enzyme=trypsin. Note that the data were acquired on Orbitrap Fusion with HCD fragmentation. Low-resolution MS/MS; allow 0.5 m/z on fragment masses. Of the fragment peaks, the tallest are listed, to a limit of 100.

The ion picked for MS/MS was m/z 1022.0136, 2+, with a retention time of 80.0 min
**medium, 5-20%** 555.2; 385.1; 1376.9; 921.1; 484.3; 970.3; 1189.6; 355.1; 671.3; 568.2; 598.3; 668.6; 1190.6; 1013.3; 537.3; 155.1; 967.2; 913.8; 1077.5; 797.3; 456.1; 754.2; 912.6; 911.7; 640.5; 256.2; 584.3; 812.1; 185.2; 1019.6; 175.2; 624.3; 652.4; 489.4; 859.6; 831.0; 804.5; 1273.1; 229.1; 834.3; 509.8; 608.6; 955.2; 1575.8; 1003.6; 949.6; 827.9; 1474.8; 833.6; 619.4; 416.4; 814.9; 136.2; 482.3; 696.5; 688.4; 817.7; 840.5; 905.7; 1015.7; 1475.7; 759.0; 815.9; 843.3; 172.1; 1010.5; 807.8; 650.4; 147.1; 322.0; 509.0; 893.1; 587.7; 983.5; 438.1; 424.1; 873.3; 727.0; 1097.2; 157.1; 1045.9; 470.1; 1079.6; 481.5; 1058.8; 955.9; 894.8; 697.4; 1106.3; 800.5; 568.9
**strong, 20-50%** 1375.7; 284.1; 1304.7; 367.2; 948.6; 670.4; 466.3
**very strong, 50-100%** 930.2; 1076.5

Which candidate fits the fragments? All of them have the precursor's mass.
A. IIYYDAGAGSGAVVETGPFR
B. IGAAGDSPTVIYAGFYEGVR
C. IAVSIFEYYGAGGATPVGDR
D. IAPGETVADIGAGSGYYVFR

Candidate D.

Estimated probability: 99%
Identified fragments:
mz,ion
175.2,y1
584.3,y4
804.5,y6
948.6,y8
1019.6,y9
1076.5,y10
1189.6,y11
1304.7,y12
1375.7,y13
688.4,y13^2
1474.8,y14
1575.8,y15
930.2,y18^2
185.2,b2
668.6,b7
921.1,y18-H2O^2
650.4,b7-H2O
640.5,a7
1013.3,precursor-H2O^2
136.2,Y immonium
1190.6,y11 M+1
1376.9,y13 M+1
1475.7,y14 M+1